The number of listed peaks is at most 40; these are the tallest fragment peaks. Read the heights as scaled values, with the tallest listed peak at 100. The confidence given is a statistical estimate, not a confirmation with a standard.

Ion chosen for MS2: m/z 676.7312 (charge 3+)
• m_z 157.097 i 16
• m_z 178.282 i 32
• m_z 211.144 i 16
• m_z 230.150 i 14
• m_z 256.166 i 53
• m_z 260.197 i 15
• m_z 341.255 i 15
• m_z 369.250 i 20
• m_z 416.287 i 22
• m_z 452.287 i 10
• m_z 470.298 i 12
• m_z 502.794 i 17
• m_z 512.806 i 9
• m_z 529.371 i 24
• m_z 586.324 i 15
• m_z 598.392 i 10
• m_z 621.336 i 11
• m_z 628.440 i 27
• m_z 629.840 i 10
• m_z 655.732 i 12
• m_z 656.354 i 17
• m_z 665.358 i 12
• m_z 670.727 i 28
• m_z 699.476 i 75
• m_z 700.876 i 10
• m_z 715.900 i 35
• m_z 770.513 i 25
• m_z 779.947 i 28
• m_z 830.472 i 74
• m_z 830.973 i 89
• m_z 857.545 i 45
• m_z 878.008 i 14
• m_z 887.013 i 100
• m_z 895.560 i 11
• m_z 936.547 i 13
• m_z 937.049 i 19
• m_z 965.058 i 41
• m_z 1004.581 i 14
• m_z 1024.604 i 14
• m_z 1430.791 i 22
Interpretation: VGVLTKPSLEM[Oxidation]SAAVLGVLK (firm, 99%)
Modifications: oxidation on M11 | Chemical formula: C91H162N22O27S | Theoretical neutral mass: 2027.1700 Da | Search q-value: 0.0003
Assignments:
• m_z 157.097 i 16 assignment b2
• m_z 178.282 i 32 assignment none
• m_z 211.144 i 16 assignment none
• m_z 230.150 i 14 assignment internal-TK
• m_z 256.166 i 53 assignment b3
• m_z 260.197 i 15 assignment y2
• m_z 341.255 i 15 assignment y3-18
• m_z 369.250 i 20 assignment b4
• m_z 416.287 i 22 assignment y4
• m_z 452.287 i 10 assignment b5-18
• m_z 470.298 i 12 assignment b5
• m_z 502.794 i 17 assignment y10^2+
• m_z 512.806 i 9 assignment b10^2+
• m_z 529.371 i 24 assignment y5
• m_z 586.324 i 15 assignment b11^2+
• m_z 598.392 i 10 assignment b6
• m_z 621.336 i 11 assignment none
• m_z 628.440 i 27 assignment y6
• m_z 629.840 i 10 assignment b12^2+
• m_z 655.732 i 12 assignment none
• m_z 656.354 i 17 assignment b13-18^2+
• m_z 665.358 i 12 assignment b13^2+
• m_z 670.727 i 28 assignment p-18^3+
• m_z 699.476 i 75 assignment y7
• m_z 700.876 i 10 assignment b14^2+
• m_z 715.900 i 35 assignment y14^2+
• m_z 770.513 i 25 assignment y8
• m_z 779.947 i 28 assignment y15^2+
• m_z 830.472 i 74 assignment y16^2+
• m_z 830.973 i 89 assignment y16^2+ isotope
• m_z 857.545 i 45 assignment y9
• m_z 878.008 i 14 assignment y17-18^2+
• m_z 887.013 i 100 assignment y17^2+
• m_z 895.560 i 11 assignment b9
• m_z 936.547 i 13 assignment y18^2+
• m_z 937.049 i 19 assignment y18^2+ isotope
• m_z 965.058 i 41 assignment y19^2+
• m_z 1004.581 i 14 assignment y10
• m_z 1024.604 i 14 assignment b10
• m_z 1430.791 i 22 assignment y14

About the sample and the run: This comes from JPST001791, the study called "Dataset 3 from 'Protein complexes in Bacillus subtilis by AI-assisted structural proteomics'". The sample derives from Bacillus subtilis subsp. subtilis str. 168. Sample conditions: strain: 168; material: cells, soluble proteome; treatment: in-cell crosslinking with DSSO; extract: crosslinked peptides enriched by cation exchange and size exclusion chromatography. Digestion was done with trypsin. MS instrument: Orbitrap Fusion Lumos.